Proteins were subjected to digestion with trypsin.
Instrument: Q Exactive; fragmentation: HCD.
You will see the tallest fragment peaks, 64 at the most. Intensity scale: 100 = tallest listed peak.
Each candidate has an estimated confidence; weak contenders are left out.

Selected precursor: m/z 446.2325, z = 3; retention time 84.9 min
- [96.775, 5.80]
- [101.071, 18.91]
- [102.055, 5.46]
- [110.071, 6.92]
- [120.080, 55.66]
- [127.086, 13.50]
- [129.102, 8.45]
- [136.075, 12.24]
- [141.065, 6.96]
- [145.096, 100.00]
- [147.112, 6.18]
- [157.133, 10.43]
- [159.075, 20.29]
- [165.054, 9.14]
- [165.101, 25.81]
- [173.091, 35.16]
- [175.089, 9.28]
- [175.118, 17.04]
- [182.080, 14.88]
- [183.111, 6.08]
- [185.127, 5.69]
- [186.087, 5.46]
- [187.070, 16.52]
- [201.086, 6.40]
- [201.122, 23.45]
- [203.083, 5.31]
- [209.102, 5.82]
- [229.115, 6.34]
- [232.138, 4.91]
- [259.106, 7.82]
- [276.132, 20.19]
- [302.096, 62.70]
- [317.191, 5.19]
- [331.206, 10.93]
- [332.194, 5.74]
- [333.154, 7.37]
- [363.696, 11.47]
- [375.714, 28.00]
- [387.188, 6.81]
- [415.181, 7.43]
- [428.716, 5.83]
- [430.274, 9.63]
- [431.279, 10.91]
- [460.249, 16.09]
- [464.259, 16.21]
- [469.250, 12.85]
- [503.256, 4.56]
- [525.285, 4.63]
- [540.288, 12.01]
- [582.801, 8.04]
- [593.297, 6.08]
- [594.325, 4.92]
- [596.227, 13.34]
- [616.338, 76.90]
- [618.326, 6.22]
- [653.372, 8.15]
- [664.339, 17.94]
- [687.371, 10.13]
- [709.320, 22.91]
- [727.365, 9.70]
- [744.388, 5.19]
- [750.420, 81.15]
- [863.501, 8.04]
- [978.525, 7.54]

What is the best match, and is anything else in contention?
TAN(+0.98)ADLPLAHGQK
Confidence: firm
Not ruled out: none in contention

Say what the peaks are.
147.112 -> y1 | 332.194 -> y3 | 469.250 -> y4 | 540.288 -> y5 | 653.372 -> y6 | 750.420 -> y7 | 375.714 -> y7²⁺ | 863.501 -> y8 | 978.525 -> y9 | 525.285 -> y10²⁺ | 582.801 -> y11²⁺ | 618.326 -> y12²⁺ | 173.091 -> b2 | 503.256 -> b10²⁺ | 129.102 -> y1-H2O | 145.096 -> a2 | 302.096 -> internal-N(+0.98)AD | 415.181 -> internal-N(+0.98)ADL | 101.071 -> immonium Q | 110.071 -> immonium H

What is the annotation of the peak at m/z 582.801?
The ion observed at m/z 582.801 is y11²⁺. It represents the last 11 residues (NADLPLAHGQK), charge 2+.

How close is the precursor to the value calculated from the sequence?
Referenced to the computed m/z of 446.2334, the error is -1.9 ppm.

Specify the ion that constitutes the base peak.
The peak at m/z 145.096 is a2: the first 2 residues (TA), charge 1+, minus CO.